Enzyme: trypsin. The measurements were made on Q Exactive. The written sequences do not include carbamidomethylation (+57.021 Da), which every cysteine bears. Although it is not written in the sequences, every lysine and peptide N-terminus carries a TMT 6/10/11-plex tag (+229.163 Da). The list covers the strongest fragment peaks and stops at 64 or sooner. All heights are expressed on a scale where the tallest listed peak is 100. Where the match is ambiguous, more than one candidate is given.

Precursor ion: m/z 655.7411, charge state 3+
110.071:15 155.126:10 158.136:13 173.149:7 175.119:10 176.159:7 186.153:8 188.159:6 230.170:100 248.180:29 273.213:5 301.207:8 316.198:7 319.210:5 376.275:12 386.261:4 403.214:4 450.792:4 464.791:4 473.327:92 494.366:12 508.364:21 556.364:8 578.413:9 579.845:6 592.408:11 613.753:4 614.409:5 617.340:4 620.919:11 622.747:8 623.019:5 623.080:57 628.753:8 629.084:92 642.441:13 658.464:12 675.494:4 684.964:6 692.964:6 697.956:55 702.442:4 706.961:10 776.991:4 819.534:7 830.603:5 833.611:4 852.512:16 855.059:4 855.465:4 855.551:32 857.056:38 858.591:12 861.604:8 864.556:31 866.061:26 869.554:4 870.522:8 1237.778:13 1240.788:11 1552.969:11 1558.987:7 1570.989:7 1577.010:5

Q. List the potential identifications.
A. AKKPAGAT(ph)PK (confidence 99%)

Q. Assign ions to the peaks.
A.
230.170  cleaved tag
273.213  a1
301.207  b1
376.275  y1
473.327  y2
508.364  b3++
556.364  y3-H3PO4
592.408  b5++
620.919  b6++
623.080  precursor-H3PO4+++
658.464  b2
697.956  b8-H3PO4++
852.512  y7-H3PO4

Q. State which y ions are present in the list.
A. y1 and y2.

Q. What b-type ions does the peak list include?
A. b1, b2, b3, b5 and b6.